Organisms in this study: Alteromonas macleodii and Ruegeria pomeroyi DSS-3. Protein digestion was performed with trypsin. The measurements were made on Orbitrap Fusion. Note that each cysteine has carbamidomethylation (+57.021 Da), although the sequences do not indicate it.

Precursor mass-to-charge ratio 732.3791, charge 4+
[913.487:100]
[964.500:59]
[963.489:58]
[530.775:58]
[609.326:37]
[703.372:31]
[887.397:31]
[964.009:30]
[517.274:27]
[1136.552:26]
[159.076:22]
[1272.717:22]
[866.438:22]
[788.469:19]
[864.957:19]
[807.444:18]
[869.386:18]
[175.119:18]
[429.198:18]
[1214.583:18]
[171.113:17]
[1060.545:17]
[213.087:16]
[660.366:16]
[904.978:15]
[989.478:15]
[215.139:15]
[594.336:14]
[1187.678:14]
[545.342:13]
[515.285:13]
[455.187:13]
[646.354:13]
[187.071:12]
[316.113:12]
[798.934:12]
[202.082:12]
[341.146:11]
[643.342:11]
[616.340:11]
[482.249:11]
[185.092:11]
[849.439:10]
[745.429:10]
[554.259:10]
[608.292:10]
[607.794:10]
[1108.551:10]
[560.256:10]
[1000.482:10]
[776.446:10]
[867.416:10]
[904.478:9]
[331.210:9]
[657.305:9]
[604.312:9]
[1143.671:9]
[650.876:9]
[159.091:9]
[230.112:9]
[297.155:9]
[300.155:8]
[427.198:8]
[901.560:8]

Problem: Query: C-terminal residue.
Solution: Lysine, written K.

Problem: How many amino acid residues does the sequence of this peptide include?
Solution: 25 amino acid residues.

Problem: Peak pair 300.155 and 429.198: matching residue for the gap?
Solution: The match is glutamate (E): gap 129.043, residue mass 129.043.

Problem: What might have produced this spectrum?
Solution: LGEELDTEITPDQNVEELIKDRLEK, probability 99%

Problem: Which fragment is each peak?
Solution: 913.49 -> y15^2; 609.33 -> y15^3; 887.40 -> b8; 964.01 -> y16^2; 1272.72 -> y10; 788.47 -> y6; 864.96 -> y14^2; 807.44 -> y13^2; 869.39 -> b8-H2O; 429.20 -> b4; 171.11 -> b2; 660.37 -> y5; 904.98 -> y15-NH3^2; 545.34 -> y4; 455.19 -> int. PDQN; 316.11 -> int. GEE; 798.93 -> y13-NH3^2; 341.15 -> int. PDQ; 643.34 -> y5-NH3; 554.26 -> int. PDQNV; 1000.48 -> b9; 904.48 -> y15-H2O^2; 657.31 -> b6; 1143.67 -> y9; 300.16 -> b3
Likely interfering peptide: SNFLLHYNFPPYSVGEVGR [z=3] - 175.12 -> y1; 202.08 -> b2; 331.21 -> y3; 517.27 -> y5; 616.34 -> y6; 703.37 -> y7; 866.44 -> y8; 963.49 -> y9; 989.48 -> b8; 1060.55 -> y10; 1136.55 -> b9